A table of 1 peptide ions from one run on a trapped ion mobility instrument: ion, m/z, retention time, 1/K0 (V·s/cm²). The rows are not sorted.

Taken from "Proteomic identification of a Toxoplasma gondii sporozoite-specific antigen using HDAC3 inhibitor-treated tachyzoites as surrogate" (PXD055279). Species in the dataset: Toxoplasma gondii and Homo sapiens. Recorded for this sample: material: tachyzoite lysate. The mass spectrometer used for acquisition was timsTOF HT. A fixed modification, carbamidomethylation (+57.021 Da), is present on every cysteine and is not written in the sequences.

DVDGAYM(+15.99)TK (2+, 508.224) RT 2.8 min; 1/K0 = 0.828